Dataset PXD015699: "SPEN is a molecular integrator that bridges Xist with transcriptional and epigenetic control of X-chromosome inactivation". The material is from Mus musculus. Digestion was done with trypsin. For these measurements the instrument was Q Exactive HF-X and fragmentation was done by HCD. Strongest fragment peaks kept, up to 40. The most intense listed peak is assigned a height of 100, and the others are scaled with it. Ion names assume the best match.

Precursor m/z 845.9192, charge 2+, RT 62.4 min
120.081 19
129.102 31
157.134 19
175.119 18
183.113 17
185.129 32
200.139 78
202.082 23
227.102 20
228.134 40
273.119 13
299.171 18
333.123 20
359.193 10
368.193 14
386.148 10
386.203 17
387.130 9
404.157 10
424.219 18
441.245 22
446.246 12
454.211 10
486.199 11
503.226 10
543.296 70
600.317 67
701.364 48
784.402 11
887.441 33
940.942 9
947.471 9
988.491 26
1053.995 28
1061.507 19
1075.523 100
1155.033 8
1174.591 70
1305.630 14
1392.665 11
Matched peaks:
129.102  y1-H2O
157.134  a2
185.129  b2
202.082  NS internal
273.119  ANS internal
299.171  b3
333.123  NSM internal
368.193  b4-H2O
386.203  b4
404.157  ANSM internal
446.246  y4
543.296  y5
600.317  y6
701.364  y7
887.441  y8
988.491  y9
1075.523  y10
1174.591  y11
1305.630  y12
1392.665  y13
Call: IANSMVSTWTGPPAMK 99%
Formula: C74H119N19O22S2; Monoisotopic mass: 1689.8218 Da; Precursor mass error: +1.2 ppm; Intensity explained: 63%; Bonds covered: 11 of 15; Measured neutral mass: 1689.824 Da